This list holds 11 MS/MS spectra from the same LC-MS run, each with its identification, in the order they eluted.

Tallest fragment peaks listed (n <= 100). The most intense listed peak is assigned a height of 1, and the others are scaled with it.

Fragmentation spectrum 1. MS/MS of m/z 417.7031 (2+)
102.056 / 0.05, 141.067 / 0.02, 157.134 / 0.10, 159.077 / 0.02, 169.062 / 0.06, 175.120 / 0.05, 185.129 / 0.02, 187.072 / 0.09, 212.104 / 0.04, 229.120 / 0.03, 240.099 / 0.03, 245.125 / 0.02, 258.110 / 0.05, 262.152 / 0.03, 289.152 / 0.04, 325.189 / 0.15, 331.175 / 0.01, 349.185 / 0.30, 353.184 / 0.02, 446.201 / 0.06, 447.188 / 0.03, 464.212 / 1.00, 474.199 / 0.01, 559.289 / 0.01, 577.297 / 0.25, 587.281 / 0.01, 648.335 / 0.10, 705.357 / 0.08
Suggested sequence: EGAIDSSR (99%)
Calculated mass: 833.3879 Da; Bond coverage: 7 of 7
Ions assigned:
102.056: a1+
157.134: internal AI-CO
159.077: a2+
169.062: b2-H2O+
175.120: y1+
185.129: internal AI
187.072: b2+
229.120: internal ID
240.099: b3-H2O+
245.125: y2-NH3+
258.110: b3+
262.152: y2+
289.152: y5++
331.175: y3-H2O+
349.185: y3+
353.184: y7++
446.201: y4-H2O+
447.188: y4-NH3+
464.212: y4+
559.289: y5-H2O+
577.297: y5+
648.335: y6+
705.357: y7+

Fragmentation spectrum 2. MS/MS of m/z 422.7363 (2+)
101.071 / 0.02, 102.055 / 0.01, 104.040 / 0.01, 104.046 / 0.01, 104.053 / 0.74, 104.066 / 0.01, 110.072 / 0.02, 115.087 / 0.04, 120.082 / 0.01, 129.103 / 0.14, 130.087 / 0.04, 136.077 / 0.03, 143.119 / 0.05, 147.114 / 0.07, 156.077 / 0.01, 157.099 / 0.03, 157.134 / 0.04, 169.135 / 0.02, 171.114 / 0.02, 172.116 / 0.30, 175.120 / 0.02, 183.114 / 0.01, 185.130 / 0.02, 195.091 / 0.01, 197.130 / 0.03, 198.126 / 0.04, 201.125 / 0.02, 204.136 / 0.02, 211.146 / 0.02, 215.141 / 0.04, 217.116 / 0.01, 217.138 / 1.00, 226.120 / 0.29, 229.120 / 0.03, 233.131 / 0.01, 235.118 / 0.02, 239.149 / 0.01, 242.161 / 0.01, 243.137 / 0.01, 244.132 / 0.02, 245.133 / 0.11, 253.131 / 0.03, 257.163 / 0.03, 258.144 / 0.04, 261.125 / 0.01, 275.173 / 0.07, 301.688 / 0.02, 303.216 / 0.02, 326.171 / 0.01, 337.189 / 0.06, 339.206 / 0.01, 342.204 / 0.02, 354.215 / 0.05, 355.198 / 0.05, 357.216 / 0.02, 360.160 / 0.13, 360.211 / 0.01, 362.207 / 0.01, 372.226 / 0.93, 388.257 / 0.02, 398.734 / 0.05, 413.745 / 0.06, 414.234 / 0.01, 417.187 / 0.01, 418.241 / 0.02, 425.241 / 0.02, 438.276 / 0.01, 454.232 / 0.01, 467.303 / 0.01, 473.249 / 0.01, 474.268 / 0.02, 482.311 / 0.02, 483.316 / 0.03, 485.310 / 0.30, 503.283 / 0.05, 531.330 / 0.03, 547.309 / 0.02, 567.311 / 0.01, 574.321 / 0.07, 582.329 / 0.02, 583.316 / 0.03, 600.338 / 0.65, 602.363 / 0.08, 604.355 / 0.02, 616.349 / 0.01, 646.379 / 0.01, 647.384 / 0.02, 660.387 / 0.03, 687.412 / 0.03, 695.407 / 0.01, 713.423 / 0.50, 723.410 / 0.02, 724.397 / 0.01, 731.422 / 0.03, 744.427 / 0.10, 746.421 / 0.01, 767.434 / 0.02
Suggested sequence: MLDLPQK (99%)
Calculated mass: 843.4524 Da; Bond coverage: 6 of 6
Ions assigned:
101.071: imm Q
104.053: imm M
129.103: y1-H2O+
130.087: y1-NH3+
147.114: y1+
198.126: internal PQ-CO
201.125: internal LD-CO
211.146: internal LP
217.138: a2+
226.120: internal PQ
229.120: internal LD
245.133: b2+
257.163: y2-H2O+
258.144: y2-NH3+
275.173: y2+
326.171: internal DLP
339.206: internal LPQ
342.204: internal LDL
354.215: y3-H2O+
355.198: y3-NH3+
357.216: y6++
360.160: b3+
372.226: y3+
454.232: internal DLPQ
467.303: y4-H2O+
473.249: b4+
485.310: y4+
582.329: y5-H2O+
583.316: y5-NH3+
600.338: y5+
695.407: y6-H2O+
713.423: y6+

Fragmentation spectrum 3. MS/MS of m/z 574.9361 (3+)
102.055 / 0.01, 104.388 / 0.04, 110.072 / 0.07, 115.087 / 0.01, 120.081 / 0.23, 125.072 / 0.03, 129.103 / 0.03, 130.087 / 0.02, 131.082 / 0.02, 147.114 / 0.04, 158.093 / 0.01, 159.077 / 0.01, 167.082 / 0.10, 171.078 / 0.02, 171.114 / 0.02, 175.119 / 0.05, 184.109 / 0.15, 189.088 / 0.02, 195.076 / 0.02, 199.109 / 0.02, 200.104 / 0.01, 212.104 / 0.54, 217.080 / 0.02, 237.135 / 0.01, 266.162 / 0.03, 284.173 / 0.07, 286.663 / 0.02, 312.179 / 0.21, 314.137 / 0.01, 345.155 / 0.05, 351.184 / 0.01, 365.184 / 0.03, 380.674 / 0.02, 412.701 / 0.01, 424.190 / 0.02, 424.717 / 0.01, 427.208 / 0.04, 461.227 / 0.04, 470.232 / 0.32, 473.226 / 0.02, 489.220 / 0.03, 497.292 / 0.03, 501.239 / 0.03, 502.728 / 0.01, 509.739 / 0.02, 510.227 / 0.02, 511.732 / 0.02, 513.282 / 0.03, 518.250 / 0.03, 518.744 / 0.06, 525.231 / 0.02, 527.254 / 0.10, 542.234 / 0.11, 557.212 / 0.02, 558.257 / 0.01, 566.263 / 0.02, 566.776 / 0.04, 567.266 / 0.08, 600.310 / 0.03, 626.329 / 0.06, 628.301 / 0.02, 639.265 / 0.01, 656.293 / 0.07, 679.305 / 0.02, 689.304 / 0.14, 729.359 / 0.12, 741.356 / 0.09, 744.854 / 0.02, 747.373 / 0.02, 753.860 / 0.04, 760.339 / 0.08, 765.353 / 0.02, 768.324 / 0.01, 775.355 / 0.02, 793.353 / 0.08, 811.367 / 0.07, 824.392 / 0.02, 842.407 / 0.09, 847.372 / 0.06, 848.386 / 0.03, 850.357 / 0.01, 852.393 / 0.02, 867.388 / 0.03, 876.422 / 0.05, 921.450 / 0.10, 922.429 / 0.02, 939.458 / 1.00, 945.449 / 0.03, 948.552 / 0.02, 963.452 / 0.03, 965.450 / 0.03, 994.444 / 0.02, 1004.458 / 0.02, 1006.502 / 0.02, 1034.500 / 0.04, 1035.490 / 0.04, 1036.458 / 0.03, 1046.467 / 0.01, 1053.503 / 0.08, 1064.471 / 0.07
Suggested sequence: TDQRVEFSAFDDHR (99%)
Calculated mass: 1721.7758 Da; Bond coverage: 12 of 13
Ions assigned:
102.055: imm E
110.072: imm H
120.081: imm F
158.093: y1-NH3+
175.119: y1+
189.088: a2+
217.080: b2+
312.179: y2+
345.155: y5++
365.184: b6++
380.674: y6++
424.190: y7++
427.208: y3+
473.226: b8-H2O++
501.239: b4+
513.282: internal QRVE
542.234: y4+
600.310: b5+
689.304: y5+
729.359: b6+
744.854: y12-H2O++
753.860: y12++
760.339: y6+
811.367: y13++
847.372: y7+
876.422: b7+
945.449: b8-H2O+
963.452: b8+
994.444: y8+
1006.502: a9+
1034.500: b9+

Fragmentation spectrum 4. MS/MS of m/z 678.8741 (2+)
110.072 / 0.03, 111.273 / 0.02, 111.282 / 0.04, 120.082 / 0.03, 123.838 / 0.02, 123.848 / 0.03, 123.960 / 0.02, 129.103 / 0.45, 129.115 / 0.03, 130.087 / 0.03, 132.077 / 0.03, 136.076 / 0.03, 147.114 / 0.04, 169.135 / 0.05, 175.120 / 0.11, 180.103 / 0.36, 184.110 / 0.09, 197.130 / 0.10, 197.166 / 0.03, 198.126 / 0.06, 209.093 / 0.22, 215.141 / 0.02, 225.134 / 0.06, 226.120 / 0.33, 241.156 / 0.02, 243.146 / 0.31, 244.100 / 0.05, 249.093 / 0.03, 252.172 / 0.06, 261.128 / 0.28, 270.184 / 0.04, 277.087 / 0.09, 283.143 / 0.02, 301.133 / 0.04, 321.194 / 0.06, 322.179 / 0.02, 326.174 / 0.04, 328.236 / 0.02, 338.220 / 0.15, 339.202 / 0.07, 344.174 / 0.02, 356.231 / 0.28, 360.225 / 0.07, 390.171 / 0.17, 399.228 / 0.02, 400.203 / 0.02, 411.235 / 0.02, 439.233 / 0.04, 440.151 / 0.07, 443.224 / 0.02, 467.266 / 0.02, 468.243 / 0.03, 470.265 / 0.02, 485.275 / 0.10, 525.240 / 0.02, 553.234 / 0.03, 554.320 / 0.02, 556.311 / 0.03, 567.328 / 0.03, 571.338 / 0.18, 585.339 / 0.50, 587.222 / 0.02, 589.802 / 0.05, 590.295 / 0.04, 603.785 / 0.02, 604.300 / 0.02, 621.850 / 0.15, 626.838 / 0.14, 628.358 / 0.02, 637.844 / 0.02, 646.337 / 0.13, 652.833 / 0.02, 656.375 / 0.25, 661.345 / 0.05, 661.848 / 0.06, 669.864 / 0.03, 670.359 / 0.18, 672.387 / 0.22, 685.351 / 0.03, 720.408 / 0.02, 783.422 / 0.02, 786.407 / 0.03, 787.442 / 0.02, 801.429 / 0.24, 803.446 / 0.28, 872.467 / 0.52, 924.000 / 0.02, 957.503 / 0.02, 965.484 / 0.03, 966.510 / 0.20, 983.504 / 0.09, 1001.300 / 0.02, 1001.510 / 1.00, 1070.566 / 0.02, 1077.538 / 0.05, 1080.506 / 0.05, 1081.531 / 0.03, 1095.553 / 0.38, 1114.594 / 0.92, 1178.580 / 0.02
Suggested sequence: NKLEAETPIWR (99%)
Calculated mass: 1355.7197 Da; Bond coverage: 8 of 10
Ions assigned:
129.115: imm R
175.120: y1+
225.134: b2-H2O+
226.120: b2-NH3+
243.146: b2+
328.236: a3+
338.220: b3-H2O+
339.202: b3-NH3+
344.174: y2-NH3+
356.231: b3+
467.266: b4-H2O+
468.243: b4-NH3+
485.275: b4+
556.311: b5+
571.338: y4+
621.850: y10++
669.864: p-H2O++
670.359: p-NH3++
672.387: y5+
685.351: b6+
783.422: y6-H2O+
786.407: b7+
801.429: y6+
872.467: y7+
983.504: y8-H2O+
1001.510: y8+
1114.594: y9+

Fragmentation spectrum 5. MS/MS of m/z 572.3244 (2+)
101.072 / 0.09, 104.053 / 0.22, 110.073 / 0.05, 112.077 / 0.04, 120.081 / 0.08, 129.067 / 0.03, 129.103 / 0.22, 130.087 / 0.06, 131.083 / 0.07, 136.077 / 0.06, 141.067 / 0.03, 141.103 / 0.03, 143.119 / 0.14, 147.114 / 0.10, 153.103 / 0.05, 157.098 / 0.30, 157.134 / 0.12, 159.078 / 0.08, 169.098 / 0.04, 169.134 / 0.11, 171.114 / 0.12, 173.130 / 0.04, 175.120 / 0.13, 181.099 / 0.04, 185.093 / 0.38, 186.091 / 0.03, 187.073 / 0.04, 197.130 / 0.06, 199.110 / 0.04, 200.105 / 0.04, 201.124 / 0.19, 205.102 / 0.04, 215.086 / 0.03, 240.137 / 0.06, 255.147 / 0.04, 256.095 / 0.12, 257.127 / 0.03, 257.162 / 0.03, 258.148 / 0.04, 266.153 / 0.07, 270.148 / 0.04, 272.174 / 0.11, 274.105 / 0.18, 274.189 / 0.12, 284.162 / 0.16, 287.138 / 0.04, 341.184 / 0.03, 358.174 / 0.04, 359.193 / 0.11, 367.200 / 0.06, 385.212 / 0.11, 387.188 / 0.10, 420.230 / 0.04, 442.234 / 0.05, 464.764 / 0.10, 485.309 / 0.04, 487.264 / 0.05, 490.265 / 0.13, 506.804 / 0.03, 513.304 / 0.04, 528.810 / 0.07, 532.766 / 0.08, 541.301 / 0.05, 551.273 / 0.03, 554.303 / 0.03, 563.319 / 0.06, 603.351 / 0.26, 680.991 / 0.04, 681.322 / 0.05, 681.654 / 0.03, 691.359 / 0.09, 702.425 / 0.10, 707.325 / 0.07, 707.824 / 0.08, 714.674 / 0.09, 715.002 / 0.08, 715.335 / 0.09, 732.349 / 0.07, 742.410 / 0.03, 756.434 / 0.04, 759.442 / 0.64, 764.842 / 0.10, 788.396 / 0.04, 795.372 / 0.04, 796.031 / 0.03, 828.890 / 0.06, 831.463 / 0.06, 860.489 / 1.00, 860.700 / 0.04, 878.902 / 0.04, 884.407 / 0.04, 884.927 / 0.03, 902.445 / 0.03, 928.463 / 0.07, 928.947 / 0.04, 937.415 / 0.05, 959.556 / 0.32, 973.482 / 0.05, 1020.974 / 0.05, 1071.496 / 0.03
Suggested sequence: SPVTGVISEVR (99%)
Calculated mass: 1142.6295 Da; Bond coverage: 9 of 10
Ions assigned:
131.083: internal TG-CO
141.067: internal TG-H2O
157.098: a2+
159.078: internal TG
169.134: internal PV-CO
173.130: internal VT-CO
175.120: y1+
185.093: b2+
197.130: internal PV
201.124: internal VT
240.137: internal VTG-H2O
257.162: y2-NH3+
258.148: internal VTG
266.153: b3-H2O+
274.189: y2+
284.162: b3+
367.200: b4-H2O+
385.212: b4+
442.234: b5+
490.265: y4+
513.304: a6+
528.810: y10++
541.301: b6+
563.319: p-H2O++
603.351: y5+
702.425: y6+
742.410: y7-NH3+
759.442: y7+
860.489: y8+
959.556: y9+

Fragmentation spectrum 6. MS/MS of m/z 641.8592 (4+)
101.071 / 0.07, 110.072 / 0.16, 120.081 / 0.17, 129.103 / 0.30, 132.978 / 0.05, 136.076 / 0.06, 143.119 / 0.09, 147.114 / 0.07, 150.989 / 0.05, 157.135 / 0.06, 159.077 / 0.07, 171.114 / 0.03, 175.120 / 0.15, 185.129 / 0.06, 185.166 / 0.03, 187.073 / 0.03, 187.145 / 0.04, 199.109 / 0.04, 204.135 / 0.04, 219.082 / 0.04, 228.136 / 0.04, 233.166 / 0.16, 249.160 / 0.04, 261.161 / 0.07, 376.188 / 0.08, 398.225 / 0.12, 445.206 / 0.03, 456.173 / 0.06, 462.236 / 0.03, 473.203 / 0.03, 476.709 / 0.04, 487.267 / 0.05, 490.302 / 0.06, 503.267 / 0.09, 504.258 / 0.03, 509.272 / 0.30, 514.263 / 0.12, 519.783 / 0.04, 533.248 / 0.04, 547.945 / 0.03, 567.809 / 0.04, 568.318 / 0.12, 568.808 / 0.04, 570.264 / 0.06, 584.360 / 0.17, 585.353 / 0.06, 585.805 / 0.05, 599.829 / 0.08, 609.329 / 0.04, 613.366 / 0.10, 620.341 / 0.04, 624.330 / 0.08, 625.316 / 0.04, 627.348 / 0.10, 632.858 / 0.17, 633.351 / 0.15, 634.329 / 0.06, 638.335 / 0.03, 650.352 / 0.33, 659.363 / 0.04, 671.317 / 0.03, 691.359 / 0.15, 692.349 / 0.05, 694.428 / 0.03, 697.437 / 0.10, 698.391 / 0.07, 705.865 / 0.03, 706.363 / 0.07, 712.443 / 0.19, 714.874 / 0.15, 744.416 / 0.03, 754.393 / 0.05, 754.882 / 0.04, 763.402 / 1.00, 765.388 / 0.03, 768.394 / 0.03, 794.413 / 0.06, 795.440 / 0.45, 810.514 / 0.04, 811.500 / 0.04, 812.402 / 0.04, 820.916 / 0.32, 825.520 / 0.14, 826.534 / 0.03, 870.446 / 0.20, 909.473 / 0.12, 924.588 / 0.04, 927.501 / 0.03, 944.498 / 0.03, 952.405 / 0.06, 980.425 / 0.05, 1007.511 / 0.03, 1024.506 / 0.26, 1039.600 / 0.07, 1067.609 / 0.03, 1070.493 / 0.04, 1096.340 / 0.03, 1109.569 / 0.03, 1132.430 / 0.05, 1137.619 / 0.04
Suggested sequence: LKQGLTAIVDPETGARPFTSVHAR (90%)
Calculated mass: 2563.3871 Da; Bond coverage: 8 of 23
Ions assigned:
101.071: imm Q
110.072: imm H
120.081: imm F
143.119: internal GL-CO
157.135: internal AI-CO
159.077: internal TG
171.114: internal GL
175.120: y1+
185.129: internal AI
509.272: y14+++
599.829: y11++
633.351: b12++
650.352: y12++
694.428: b7-H2O+
705.865: y13-H2O++
706.363: y13-NH3++
712.443: b7+
714.874: y13++
754.393: y14-H2O++
754.882: y14-NH3++
763.402: y14++
812.402: y15-NH3++
820.916: y15++
825.520: b8+
870.446: y16++
924.588: b9+
1039.600: b10+

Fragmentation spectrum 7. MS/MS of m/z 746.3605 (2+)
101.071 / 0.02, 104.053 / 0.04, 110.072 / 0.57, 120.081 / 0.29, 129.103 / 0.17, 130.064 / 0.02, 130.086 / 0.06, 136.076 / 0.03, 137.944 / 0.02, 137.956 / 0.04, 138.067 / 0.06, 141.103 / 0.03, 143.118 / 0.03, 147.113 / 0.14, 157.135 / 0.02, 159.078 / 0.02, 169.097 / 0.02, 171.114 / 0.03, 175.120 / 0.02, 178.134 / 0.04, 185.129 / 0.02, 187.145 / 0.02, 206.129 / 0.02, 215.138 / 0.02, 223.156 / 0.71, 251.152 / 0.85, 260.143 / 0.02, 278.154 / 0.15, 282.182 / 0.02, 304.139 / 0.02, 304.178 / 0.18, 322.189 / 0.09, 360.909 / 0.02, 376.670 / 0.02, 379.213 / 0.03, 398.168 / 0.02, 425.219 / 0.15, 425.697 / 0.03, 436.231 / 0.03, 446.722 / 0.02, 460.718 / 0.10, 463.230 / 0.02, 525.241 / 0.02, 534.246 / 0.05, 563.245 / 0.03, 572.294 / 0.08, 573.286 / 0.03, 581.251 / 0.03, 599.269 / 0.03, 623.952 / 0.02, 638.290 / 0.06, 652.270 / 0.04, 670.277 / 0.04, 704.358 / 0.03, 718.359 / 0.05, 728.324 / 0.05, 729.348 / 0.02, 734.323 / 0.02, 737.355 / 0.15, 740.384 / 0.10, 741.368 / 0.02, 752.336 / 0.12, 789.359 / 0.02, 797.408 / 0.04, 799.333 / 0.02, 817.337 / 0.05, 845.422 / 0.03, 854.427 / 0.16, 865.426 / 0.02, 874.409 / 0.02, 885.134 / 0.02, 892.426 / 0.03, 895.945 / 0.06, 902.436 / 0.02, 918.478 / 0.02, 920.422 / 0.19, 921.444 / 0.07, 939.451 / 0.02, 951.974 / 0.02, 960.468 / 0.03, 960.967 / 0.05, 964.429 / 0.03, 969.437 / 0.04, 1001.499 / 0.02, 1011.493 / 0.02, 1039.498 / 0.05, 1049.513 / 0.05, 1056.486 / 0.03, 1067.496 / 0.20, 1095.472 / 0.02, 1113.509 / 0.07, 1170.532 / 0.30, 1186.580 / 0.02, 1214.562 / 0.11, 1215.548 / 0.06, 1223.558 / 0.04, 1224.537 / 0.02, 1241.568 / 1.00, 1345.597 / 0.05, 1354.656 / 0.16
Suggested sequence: HLAGGSDGGPAFFMK (99%)
Calculated mass: 1490.6976 Da; Bond coverage: 12 of 14
Ions assigned:
104.053: imm M
110.072: imm H
120.081: imm F
129.103: y1-H2O+
130.086: y1-NH3+
141.103: internal PA-CO
147.113: y1+
157.135: internal LA-CO
169.097: internal PA
185.129: internal LA
223.156: a2+
251.152: b2+
260.143: y2-H2O+
278.154: y2+
304.178: b3-H2O+
322.189: b3+
376.670: b9++
379.213: b4+
425.219: y3+
436.231: b5+
460.718: b11++
525.241: b12-H2O++
534.246: b12++
572.294: y4+
638.290: b7+
734.323: b9-H2O+
737.355: p-H2O++
740.384: y6+
752.336: b9+
797.408: y7+
854.427: y8+
892.426: a11+
920.422: b11+
1039.498: a12+
1056.486: y10+
1067.496: b12+
1113.509: y11+
1170.532: y12+
1214.562: b13+
1223.558: y13-H2O+
1224.537: y13-NH3+
1241.568: y13+
1345.597: b14+
1354.656: y14+

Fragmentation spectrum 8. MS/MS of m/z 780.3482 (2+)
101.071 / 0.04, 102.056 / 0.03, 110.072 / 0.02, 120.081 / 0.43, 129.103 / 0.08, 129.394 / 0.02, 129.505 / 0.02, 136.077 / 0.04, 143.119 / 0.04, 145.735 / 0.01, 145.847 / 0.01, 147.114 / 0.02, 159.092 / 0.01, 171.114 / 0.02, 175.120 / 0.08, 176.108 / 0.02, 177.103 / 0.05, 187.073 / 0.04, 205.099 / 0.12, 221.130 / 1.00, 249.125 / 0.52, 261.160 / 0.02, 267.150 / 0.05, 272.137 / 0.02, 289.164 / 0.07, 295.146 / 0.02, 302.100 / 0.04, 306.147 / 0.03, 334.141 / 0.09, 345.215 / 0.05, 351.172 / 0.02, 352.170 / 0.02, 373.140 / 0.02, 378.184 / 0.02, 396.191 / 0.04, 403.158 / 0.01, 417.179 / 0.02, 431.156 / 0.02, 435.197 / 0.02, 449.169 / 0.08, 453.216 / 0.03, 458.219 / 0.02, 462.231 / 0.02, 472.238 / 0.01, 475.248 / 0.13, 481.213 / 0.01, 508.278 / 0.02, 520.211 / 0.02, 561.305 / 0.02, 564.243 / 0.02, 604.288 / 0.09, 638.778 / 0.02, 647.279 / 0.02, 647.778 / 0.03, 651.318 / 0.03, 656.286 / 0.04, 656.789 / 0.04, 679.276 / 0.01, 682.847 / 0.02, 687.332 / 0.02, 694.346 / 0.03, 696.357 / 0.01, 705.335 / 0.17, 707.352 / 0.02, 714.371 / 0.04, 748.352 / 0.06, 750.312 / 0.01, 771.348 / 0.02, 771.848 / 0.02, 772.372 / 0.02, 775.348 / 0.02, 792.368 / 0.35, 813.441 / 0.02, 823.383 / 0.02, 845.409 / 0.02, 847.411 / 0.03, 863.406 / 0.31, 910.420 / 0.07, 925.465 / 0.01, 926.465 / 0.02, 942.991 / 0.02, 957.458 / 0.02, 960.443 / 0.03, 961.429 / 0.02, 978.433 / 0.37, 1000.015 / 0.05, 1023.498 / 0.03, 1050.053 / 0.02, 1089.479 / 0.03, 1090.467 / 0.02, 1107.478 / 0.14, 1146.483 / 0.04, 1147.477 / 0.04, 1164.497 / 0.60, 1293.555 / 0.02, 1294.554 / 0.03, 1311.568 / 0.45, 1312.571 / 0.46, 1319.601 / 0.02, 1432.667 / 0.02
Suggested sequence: TFFGEDASTEWNR (99%)
Calculated mass: 1558.6688 Da; Bond coverage: 11 of 12
Ions assigned:
102.056: imm E
120.081: imm F
159.092: imm W
175.120: y1+
177.103: internal FG-CO
187.073: internal GE
205.099: internal FG
221.130: a2+
249.125: b2+
267.150: internal FF-CO
272.137: y2-NH3+
289.164: y2+
295.146: internal FF
302.100: internal GED
334.141: internal FGE
352.170: internal FFG
373.140: internal GEDA
378.184: b3-H2O+
396.191: b3+
417.179: internal TEW
449.169: internal FGED
453.216: b4+
458.219: y3-NH3+
475.248: y3+
481.213: internal FFGE
564.243: b5-H2O+
604.288: y4+
647.279: y11-H2O++
647.778: y11-NH3++
656.286: y11++
656.789: y11++ M+1
679.276: b6-H2O+
705.335: y5+
750.312: b7-H2O+
771.348: p-H2O++
771.848: p-H2O++ M+1
775.348: y6-NH3+
792.368: y6+
863.406: y7+
978.433: y8+
1107.478: y9+
1146.483: y10-H2O+
1147.477: y10-NH3+
1164.497: y10+
1293.555: y11-H2O+
1311.568: y11+
1312.571: y11+ M+1
Probable co-eluting peptide: KLDDELVPMDMVR, 2+, precursor 780.90. Ions: b6+ 714.371, y6+ 748.352, b7+ 813.441, y11+ 1319.601

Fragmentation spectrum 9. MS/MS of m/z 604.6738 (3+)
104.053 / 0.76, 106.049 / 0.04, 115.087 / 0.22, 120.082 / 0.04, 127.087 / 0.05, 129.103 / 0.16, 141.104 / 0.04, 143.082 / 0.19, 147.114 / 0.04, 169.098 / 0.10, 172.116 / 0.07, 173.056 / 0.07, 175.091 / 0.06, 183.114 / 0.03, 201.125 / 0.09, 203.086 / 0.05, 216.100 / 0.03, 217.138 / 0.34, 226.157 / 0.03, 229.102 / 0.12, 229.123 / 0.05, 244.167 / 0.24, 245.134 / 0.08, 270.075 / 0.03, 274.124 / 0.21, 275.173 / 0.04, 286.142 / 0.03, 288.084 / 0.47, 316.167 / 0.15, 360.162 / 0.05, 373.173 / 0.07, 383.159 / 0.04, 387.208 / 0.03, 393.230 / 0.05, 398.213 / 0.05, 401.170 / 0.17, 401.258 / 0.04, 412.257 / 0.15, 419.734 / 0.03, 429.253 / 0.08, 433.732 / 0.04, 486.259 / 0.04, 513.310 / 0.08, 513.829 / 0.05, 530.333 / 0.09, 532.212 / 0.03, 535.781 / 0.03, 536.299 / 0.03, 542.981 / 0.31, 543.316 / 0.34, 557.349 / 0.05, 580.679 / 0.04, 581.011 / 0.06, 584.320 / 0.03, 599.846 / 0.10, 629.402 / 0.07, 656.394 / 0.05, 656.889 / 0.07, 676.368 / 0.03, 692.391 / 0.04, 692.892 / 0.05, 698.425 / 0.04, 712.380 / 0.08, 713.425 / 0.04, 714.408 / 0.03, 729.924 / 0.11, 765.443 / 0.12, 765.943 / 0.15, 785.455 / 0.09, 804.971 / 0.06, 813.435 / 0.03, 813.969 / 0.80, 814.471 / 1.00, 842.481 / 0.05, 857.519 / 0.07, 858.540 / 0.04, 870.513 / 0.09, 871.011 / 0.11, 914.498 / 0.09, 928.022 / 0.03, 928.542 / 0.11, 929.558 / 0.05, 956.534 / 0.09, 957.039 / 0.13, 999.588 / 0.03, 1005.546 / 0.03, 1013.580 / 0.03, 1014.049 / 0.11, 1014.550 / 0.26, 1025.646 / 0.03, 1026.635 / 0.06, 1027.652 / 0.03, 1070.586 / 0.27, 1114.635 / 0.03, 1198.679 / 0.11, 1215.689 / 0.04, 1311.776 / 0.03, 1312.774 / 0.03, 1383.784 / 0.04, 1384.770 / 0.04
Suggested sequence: LRGEAGQTAADLVAALAGK (90%)
Calculated mass: 1810.9901 Da; Bond coverage: 9 of 18
Ions assigned:
127.087: b2-NH3++
129.103: y1-H2O+
147.114: y1+
275.173: y3+
398.213: b8-H2O++
433.732: b9-H2O++
513.310: y6-NH3+
530.333: y6+
584.320: b6+
629.402: y7+
712.380: b7+
813.435: b8+
857.519: y9+
928.542: y10+
999.588: y11+
Probable co-eluting peptide: AAMLDGDLPAFLKGVESGKTPAPK, 4+, precursor 604.08. Ions: b2+ 143.082, y2+ 244.167, b3+ 274.124, b4+ 387.208, y4+ 412.257, y7+ 698.425, y8+ 785.455, y9+ 914.498, y11+ 1070.586, y12+ 1198.679, y13+ 1311.776

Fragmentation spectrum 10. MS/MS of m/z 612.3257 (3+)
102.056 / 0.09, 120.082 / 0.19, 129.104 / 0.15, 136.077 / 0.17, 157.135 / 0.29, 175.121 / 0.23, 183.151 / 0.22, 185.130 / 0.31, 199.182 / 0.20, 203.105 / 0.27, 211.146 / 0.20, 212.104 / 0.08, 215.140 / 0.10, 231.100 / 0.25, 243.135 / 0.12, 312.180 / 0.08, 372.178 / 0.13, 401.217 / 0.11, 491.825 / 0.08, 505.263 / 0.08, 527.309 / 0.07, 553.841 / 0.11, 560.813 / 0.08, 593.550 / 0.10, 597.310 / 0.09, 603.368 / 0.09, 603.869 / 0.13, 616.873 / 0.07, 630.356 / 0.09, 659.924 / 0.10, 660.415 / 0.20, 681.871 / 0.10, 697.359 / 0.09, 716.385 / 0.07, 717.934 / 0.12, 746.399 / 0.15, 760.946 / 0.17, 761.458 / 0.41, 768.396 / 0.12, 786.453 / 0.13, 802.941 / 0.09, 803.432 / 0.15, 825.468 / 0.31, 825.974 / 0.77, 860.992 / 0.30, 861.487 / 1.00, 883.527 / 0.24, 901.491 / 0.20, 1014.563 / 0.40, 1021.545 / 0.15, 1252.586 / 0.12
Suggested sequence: TELEEIVDYLKTPER (99%)
Calculated mass: 1833.9360 Da; Bond coverage: 8 of 14
Ions assigned:
102.056: imm E
136.077: imm Y
175.121: y1+
203.105: a2+
231.100: b2+
401.217: y3+
560.813: y9++
630.356: y5+
681.871: y11++
697.359: b6-H2O+
746.399: y12++
802.941: y13++
1021.545: y8+

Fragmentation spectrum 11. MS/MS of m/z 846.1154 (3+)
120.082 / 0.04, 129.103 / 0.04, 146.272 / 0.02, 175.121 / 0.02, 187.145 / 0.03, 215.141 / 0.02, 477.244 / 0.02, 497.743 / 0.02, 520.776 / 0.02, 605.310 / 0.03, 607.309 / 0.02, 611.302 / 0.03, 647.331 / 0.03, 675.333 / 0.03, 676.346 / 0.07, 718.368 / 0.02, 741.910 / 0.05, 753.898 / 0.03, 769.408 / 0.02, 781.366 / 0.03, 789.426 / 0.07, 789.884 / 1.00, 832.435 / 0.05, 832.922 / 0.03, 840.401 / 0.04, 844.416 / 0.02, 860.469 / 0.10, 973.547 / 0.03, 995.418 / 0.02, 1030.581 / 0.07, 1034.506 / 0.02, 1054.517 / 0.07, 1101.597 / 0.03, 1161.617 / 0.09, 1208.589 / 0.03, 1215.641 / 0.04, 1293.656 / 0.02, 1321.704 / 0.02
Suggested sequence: LTPEEREQAPGINAGLALAEAMVR (99%)
Calculated mass: 2535.3115 Da; Bond coverage: 12 of 23
Ions assigned:
175.121: y1+
187.145: a2+
215.141: b2+
605.310: y5+
676.346: y6+
718.368: b13++
741.910: y15++
789.426: y7+
832.435: y17-H2O++
860.469: y8+
973.547: y9+
1030.581: y10+
1054.517: b9+
1101.597: y11+
1161.617: y22++
1208.589: b11+
1215.641: y12+

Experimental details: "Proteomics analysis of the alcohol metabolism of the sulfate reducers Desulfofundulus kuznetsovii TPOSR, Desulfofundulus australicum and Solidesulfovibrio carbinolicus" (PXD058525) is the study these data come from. Experimental condition: material: cells; genotype: wild type; treatment: electron donor: methanol; dose: 20 mM; medium: sulfate basal medium with cobalt and vitamin B12; time: mid-exponential phase. Digestion protease: trypsin. For these measurements the instrument was Orbitrap Exploris 480 and fragmentation was done by HCD.